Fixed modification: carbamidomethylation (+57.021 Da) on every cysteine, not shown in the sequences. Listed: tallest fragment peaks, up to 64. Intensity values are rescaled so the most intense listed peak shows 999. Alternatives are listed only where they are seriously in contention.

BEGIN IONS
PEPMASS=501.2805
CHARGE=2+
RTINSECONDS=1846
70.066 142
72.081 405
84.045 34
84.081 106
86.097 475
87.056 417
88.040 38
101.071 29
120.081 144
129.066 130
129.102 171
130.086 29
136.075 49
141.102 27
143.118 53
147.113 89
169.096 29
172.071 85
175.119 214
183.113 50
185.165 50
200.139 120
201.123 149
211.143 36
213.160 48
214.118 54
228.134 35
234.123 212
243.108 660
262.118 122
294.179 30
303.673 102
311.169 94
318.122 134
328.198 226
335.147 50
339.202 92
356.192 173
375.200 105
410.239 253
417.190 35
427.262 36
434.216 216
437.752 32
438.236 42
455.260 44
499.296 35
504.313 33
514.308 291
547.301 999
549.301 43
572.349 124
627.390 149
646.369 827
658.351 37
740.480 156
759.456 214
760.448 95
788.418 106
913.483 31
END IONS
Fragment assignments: immonium V 72.081, immonium L/I 86.097, immonium N 87.056, a(2)+ 101.071, b(2)+ 129.066, internal GN 172.071, y(1)+ 175.119, internal LV-CO 185.165, internal NL-CO 200.139, internal LV 213.160, internal NL 228.134, b(3)+ 243.108, y(2)-NH3+ 318.122, a(4)+ 328.198, y(2)+ 335.147, b(4)+ 356.192, y(3)-NH3+ 417.190, a(5)+ 427.262, y(3)+ 434.216, b(5)-NH3+ 438.236, b(5)+ 455.260, y(4)+ 547.301, y(5)+ 646.369, y(6)+ 759.456, y(8)-NH3+ 913.483
Assignment: AGNLVIVCR, probability 0.99
Elemental formula: C42H76N14O12S | Calculated monoisotopic mass: 1000.5488 Da | Error: -2.3 ppm | Explained intensity: 63% | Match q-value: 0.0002 | Measured neutral mass: 1000.546 Da

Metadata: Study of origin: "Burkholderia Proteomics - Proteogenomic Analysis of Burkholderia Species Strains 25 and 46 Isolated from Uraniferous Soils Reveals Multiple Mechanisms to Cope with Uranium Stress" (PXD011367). The sample material stems from Burkholderia sp. H5.7(2011). Experimental condition: strain: SRS-46; genome: SAMN08567954; material: cells; treatment: untreated (no uranium); dose: 0 µM uranium; time: 1 day; medium: 4 M medium with 0.04% yeast extract. Digestion: trypsin. Acquired on Q Exactive.